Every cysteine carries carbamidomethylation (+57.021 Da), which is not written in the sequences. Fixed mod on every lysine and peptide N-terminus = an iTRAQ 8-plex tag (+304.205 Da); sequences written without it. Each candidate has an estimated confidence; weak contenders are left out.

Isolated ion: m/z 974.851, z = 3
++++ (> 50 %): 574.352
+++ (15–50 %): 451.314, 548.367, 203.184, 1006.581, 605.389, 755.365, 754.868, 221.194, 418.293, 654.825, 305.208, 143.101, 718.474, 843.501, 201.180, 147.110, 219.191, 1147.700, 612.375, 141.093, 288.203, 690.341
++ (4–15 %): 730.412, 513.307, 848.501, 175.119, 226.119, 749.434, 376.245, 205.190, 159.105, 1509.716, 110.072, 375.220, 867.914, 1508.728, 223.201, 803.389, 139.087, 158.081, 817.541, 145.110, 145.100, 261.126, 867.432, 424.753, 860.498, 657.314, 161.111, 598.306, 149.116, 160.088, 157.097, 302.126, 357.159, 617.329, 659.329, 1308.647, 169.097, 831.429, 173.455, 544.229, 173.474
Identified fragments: Imm-H (110.07), internal-PAG (226.12), internal-PAGM (357.16), b4++ (375.22), b1+ (376.25), b5++ (424.75), y1+ (451.31), b2+ (513.31), y2+ (548.37), y3+ (605.39), b3+ (612.38), b9++ (654.83), b10++ (690.34), y4+ (718.47), b4+ (749.43), b11++ (754.87), b11++ M+1 (755.37), b12++ (803.39), y5+ (817.54), b5+ (848.50), b9+ (1308.65), b11+ (1508.73)
ID: AHVHVSEEDAEPAGMLQVLGPK (0.99)
Mods: only the fixed ones
Formula: C114[13C]14H208N34[15N]2O39S
Theoretical neutral mass: 2921.5531 Da
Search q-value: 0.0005
Measured neutral mass: 2921.531 Da

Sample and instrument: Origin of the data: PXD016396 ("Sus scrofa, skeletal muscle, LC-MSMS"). The sample derives from Sus scrofa domesticus. Sample conditions: run type: fraction series; strain: Duroc x Landrace x Large White crossbred; material: longissimus dorsi skeletal muscle; multiplexed diets: control (1.31% lysine), lysine deficiency (0.83% lysine), lysine rescue, pooled reference; fraction: 12. Cleaved with trypsin. The instrument was Orbitrap Fusion, and the fragmentation method was HCD.